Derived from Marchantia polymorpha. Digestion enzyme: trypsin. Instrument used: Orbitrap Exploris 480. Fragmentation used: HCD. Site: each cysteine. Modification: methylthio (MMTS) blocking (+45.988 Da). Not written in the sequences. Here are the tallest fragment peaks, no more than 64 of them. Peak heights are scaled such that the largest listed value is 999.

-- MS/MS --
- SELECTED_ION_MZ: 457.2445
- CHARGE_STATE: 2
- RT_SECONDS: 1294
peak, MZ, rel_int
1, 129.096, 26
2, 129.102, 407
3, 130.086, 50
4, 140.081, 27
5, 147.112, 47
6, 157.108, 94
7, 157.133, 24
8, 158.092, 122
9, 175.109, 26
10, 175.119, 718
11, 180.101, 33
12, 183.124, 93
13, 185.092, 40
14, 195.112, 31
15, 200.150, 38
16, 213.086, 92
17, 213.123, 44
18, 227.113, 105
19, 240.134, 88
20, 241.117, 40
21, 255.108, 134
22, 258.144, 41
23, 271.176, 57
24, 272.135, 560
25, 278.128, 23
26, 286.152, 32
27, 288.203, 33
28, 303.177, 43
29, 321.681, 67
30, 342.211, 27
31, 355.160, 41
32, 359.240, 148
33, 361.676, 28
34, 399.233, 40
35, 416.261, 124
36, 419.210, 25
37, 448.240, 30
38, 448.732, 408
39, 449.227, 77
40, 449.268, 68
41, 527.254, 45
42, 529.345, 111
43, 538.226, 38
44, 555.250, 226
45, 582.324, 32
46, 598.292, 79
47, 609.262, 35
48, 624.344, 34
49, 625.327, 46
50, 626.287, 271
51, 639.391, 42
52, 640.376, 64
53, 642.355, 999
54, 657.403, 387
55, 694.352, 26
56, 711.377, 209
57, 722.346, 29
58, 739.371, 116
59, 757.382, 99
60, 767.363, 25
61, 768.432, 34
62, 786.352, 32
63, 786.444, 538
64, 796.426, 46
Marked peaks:
175.119,y1+
288.203,y2+
359.240,y3+
642.355,y6+
321.681,y6++
757.382,y7+
272.135,b2+
555.250,b5+
278.128,b5++
626.287,b6+
739.371,b7+
157.108,y1-H2O+
158.092,y1-NH3+
271.176,y2-NH3+
342.211,y3-NH3+
624.344,y6-H2O+
625.327,y6-NH3+
255.108,b2-NH3+
538.226,b5-NH3+
609.262,b6-NH3+
722.346,b7-NH3+
361.676,b7-NH3++
527.254,a5+
598.292,a6+
711.377,a7+
448.240,precursor-H2O++
448.732,precursor-NH3++
185.092,int DP-CO
213.086,int DP
355.160,int PGEA
Ranked matches:
* RDPGEALR (0.99)
Modified residues: none | Matched intensity: 63% | Bond coverage: 5 of 7 | Protein match: C2 NT-type domain-containing protein (AXG93_2884s1090, A0A176WNA3) | Neutral mass: 912.474 Da | Residues the ladder does not order: P3-E5
Probable second peptide in the scan: KEQILQR (2+, m/z 457.77): b2+ 258.144, y2+ 303.177, y3+ 416.261, y4+ 529.345, y5+ 657.403, y6+ 786.444